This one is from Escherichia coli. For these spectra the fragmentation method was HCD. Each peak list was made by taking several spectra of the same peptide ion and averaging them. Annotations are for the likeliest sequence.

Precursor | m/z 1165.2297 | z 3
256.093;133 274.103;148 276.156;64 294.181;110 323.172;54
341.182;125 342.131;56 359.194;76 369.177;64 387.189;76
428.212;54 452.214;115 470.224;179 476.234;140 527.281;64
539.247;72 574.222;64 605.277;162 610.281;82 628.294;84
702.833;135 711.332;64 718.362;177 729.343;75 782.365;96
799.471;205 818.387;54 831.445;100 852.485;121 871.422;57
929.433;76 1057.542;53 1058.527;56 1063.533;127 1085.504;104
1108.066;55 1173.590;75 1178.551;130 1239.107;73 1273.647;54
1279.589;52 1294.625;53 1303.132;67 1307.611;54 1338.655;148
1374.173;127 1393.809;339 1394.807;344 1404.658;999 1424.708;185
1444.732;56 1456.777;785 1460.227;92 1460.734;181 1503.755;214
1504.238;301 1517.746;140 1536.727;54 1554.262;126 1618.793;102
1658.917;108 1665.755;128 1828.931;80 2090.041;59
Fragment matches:
y2+ +EK 276.156
y4+ +AE 476.234
y5+ +E 605.277
y6+ +I 718.362
y7+ +I 831.445
y9+ +TM 1063.533
y10+ +D 1178.551
y11+ +E 1307.611
y12+ +P 1404.658
y12++ 702.833
y13+ +L 1517.746
y14+ +T 1618.793
y16+ +PL 1828.931
y18++ +RE 1057.542
y19++ +T 1108.066
y20++ +M 1173.590
y21++ +M 1239.107
y22++ +Q 1303.132
y23++ +A 1338.655
y24++ +A 1374.173
y25++ +T 1424.708
y26++ +A 1460.227
y27++ +S 1503.755
y28++ +T 1554.262
b3+ +EGS 274.103
b4+ +L 387.189
b9+ 818.387
b13+ 1279.589
b15+ +TR 1536.727
b16+ +E 1665.755
b20+ 2090.041
y22-NH3++ 1294.625
b3-H2O+ 256.093
b4-H2O+ 369.177
b5-H2O+ 470.224
b7-H2O+ 628.294
b8-H2O+ 729.343
b10-H2O+ 871.422
b18-H2O++ 929.433
a4+ 359.194
int(PED) 342.131
int(PEDTM) 574.222
y26++ isotope 1460.734
y27++ isotope 1504.238
Rank 1: EGSLTSATAAQMMTREPLTLPEDTMIIEAEEK [very high]
Modified residues: none | Monoisotopic mass: 3492.6674 Da | Backbone bonds with an ion: 25 of 31